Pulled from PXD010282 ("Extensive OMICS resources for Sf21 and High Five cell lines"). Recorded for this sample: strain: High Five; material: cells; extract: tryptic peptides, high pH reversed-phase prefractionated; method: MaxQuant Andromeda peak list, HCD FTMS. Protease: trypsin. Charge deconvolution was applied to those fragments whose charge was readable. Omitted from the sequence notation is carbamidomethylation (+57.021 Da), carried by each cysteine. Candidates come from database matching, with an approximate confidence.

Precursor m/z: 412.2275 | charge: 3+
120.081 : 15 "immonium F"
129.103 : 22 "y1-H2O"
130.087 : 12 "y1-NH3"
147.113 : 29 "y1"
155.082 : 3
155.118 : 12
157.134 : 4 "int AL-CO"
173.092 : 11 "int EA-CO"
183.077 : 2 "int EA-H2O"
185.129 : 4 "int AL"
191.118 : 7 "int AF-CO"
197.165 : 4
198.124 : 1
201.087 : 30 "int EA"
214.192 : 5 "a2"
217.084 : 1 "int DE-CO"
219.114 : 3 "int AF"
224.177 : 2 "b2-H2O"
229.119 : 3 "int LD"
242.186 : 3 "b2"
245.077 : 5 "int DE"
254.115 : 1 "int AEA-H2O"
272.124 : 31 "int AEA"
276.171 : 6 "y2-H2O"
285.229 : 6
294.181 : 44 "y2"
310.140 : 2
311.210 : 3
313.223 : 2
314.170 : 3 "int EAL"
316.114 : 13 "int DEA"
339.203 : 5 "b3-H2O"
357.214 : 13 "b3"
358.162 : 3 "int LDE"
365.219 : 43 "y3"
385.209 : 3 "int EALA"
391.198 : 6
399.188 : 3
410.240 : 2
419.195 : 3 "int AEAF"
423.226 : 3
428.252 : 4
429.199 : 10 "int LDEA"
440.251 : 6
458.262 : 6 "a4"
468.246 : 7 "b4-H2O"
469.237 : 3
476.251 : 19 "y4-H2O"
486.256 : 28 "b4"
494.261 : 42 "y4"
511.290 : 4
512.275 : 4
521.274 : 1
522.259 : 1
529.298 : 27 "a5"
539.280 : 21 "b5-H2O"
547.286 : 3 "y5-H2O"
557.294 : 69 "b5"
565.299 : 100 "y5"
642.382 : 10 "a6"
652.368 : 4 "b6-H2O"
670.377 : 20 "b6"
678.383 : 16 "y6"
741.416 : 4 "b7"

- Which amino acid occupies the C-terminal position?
  Lysine, i.e. K.

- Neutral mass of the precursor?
  (m/z − 1.00728) × 3 = 1233.661 Da.

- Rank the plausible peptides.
  KLDEALAEAFK
Match probability: 99%

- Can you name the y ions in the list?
  y1, y2, y3, y4, y5 and y6.

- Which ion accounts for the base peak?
  m/z 565.299 is identified as y5, representing the last 5 residues (AEAFK), charge 1+.

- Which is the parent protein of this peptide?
  E2 ubiquitin-conjugating enzyme (SFRICE_004398, A0A2H1VE70, Spodoptera frugiperda), residues 773 to 783 (shared; other genes: 2).

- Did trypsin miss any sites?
  n = 1; after K1.